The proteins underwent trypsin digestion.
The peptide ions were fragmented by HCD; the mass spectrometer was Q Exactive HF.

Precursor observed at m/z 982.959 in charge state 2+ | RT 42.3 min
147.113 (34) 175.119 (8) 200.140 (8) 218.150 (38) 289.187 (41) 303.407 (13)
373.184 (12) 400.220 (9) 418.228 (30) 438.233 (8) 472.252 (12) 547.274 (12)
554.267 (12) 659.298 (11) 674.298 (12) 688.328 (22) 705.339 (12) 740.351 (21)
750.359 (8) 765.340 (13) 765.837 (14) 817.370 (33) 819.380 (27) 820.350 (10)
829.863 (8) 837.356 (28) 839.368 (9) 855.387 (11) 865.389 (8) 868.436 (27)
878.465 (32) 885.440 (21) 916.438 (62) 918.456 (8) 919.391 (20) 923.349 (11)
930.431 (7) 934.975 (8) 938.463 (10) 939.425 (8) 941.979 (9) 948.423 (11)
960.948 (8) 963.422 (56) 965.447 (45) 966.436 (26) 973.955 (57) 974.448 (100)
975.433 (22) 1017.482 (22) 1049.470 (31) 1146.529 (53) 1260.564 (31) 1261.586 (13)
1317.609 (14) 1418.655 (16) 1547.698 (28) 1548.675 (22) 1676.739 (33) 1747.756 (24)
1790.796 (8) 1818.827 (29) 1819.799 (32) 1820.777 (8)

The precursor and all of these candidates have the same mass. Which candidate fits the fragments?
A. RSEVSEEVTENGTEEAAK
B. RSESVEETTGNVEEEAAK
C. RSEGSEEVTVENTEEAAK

A; RSEVSEEVTENGTEEAAK. How many b and y ions does each candidate match? 24 for A, 13 for B and 14 for C.

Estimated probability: 99%
Fragment annotation: y(1) at 147.113 | y(2)-H2O at 200.140 | y(2) at 218.150 | y(3) at 289.187 | b(3) at 373.184 | y(4)-H2O at 400.220 | y(4) at 418.228 | b(4) at 472.252 | y(5) at 547.274 | b(12)++ at 659.298 | b(6) at 688.328 | y(7) at 705.339 | b(14)-H2O++ at 765.340 | b(14)-NH3++ at 765.837 | b(7) at 817.370 | y(8) at 819.380 | b(15)-H2O++ at 829.863 | b(16)-H2O++ at 865.389 | b(8) at 916.438 | y(9)-H2O at 930.431 | y(9) at 948.423 | p-H2O++ at 973.955 | p-NH3++ at 974.448 | b(9) at 1017.482 | y(10) at 1049.470 | b(10) at 1146.529 | b(11) at 1260.564 | b(12) at 1317.609 | b(13) at 1418.655 | b(14) at 1547.698 | b(15) at 1676.739 | b(16) at 1747.756 | y(17)-H2O at 1790.796 | b(17) at 1818.827